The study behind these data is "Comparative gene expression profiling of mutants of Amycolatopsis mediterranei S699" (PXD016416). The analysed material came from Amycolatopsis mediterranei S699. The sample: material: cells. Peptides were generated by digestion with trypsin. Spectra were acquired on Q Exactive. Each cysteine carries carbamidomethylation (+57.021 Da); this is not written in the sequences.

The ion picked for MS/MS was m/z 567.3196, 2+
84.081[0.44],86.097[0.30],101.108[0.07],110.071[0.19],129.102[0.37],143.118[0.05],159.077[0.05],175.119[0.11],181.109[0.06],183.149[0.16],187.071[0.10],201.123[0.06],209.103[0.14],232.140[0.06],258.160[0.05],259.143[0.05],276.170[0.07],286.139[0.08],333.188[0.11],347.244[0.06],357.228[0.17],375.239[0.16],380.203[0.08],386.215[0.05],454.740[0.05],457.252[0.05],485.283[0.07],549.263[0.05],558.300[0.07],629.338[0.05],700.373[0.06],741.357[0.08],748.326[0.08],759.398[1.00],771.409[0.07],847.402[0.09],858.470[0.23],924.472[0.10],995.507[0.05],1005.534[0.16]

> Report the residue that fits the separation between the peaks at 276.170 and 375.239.
Gap: 99.069 | Match: valine (V) | Residue mass: 99.068

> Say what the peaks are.
m/z 175.119: y1 +R
m/z 333.188: y3 +SA
m/z 549.263: y5 +TD
m/z 759.398: y7 +PL
m/z 380.203: y7++
m/z 858.470: y8 +V
m/z 1005.534: y9 +F
m/z 276.170: b2 +KF
m/z 375.239: b3 +V
m/z 258.160: b2-H2O
m/z 259.143: b2-NH3
m/z 357.228: b3-H2O
m/z 101.108: a1
m/z 347.244: a3
m/z 159.077: int. SA
m/z 84.081: imm(K-NH3)
m/z 86.097: imm(L/I)

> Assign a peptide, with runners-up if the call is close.
KFVPLTDSAR
How sure: very high, 99%

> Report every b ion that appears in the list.
b2 and b3.

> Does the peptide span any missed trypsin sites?
Missed cleavage count: 1; located after K1.

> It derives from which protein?
Carbonic anhydrase/acetyltransferase (RAM_44950, A0A9R0P6X3), residues 139 to 148.

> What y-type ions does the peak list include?
y1, y3, y5, y7, y8 and y9.